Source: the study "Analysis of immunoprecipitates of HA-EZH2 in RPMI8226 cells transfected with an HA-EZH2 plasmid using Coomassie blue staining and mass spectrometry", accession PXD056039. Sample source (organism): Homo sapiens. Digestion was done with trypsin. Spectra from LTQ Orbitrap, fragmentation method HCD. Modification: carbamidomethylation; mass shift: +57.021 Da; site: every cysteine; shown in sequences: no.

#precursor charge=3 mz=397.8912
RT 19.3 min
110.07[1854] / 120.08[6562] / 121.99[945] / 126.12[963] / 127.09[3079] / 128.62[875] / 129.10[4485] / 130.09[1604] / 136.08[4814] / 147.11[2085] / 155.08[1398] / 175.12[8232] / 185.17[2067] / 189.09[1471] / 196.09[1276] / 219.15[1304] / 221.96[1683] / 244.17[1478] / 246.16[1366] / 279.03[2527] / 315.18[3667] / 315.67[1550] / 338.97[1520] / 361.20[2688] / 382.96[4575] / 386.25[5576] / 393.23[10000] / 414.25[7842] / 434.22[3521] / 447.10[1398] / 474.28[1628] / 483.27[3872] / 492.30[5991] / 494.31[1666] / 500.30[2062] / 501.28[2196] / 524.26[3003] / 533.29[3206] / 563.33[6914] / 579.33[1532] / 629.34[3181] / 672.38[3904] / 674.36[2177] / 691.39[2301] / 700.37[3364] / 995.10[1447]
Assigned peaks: 175.12 is y1; 246.16 is y2; 393.23 is y3; 492.30 is y4; 563.33 is y5; 691.39 is y6; 315.18 is b3; 414.25 is b4; 501.28 is b5; 629.34 is b6; 700.37 is b7; 474.28 is y4-H2O; 674.36 is y6-NH3; 483.27 is b5-H2O; 386.25 is a4; 672.38 is a7; 120.08 is F immonium
Call: RASVSQAVFAR (prob. 99%)
PTMs: none | Cleavages seen: 8 of 10 | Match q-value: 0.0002 | Protein: DNA-binding protein SATB2 (SATB2, Q9UPW6) | Neutral mass: 1190.652 Da | Stretches of unproven order: R1-S3